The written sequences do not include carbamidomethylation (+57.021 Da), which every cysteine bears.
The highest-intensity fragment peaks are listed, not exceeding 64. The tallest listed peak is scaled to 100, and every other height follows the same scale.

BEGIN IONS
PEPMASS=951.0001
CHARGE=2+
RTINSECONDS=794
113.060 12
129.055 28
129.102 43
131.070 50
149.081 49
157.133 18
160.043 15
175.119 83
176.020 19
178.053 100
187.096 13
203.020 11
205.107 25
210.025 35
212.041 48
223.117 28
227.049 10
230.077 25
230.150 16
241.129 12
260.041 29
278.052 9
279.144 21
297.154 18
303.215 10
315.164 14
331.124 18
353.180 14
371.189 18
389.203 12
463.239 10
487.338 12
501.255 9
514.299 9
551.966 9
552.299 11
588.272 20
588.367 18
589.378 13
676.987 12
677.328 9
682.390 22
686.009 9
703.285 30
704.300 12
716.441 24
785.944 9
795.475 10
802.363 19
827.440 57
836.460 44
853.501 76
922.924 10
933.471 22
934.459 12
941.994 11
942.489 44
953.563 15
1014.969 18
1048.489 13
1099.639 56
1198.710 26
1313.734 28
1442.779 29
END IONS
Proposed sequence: NDTKEDVFVHQTAIKR (firm, 99%)
Modifications: none
Elemental formula: C82H133N25O27
Monoisotopic mass: 1899.9803 Da
Precursor mass error: +2.8 ppm
Intensity explained: 38%
Cleavages seen: 11 of 15
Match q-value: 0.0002
Peak annotations:
m/z 175.12: y1
m/z 303.22: y2
m/z 487.34: y4
m/z 716.44: y6
m/z 853.50: y7
m/z 1099.64: y9
m/z 1198.71: y10
m/z 1313.73: y11
m/z 1442.78: y12
m/z 785.94: y13++
m/z 836.46: y14++
m/z 230.08: b2
m/z 331.12: b3
m/z 588.27: b5
m/z 703.29: b6
m/z 802.36: b7
m/z 1048.49: b9
m/z 941.99: parent-H2O++
m/z 942.49: parent-NH3++

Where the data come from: The sample material stems from Mus musculus. Recorded for this sample: strain: C57BL/6; material: testis lysate; treatment: anti-TSSK2 immunoprecipitation; extract: co-immunoprecipitation on Protein G beads. For digestion, trypsin was used. Acquired on Q Exactive HF with HCD.